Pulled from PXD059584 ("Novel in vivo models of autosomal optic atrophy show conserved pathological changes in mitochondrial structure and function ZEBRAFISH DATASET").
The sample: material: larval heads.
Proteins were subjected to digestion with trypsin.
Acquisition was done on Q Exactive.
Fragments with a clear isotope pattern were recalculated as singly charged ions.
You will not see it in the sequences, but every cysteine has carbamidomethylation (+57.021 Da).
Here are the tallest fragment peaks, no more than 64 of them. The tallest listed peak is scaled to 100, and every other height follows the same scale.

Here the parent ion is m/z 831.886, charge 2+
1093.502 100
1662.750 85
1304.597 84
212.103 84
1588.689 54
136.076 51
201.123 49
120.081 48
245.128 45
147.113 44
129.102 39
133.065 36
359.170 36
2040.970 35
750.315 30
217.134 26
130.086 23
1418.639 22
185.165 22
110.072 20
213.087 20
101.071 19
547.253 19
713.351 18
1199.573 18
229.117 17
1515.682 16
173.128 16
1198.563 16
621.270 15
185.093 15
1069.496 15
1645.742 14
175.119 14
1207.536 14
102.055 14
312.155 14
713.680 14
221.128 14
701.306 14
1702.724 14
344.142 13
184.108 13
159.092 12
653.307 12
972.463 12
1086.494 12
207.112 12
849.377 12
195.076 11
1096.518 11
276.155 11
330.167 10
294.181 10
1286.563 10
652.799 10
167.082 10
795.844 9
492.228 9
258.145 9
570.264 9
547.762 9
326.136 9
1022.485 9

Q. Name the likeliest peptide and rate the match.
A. {"FPNPNPFVEEDTEK": "99%"}

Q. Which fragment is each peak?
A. imm E (102.055), imm F (120.081), y1-H2O (129.102), y1-NH3 (130.086), y1 (147.113), int(PN-CO) (184.108), int(VE-CO) (201.123), int(PN) (212.103), a2 (217.134), int(VE) (229.117), b2 (245.128), y2-H2O (258.145), y2 (276.155), b3 (359.170), y4 (492.228), y9(2+) (547.253), b5 (570.264), y5 (621.270), y11(2+) (652.799), y11(2+) iso1 (653.307), y12-NH3(2+) (701.306), y6 (750.315), y7 (849.377), y9 (1093.502), y10 (1207.536), b11 (1286.563), y11 (1304.597), y12 (1418.639), y13 (1515.682), precursor (1662.750)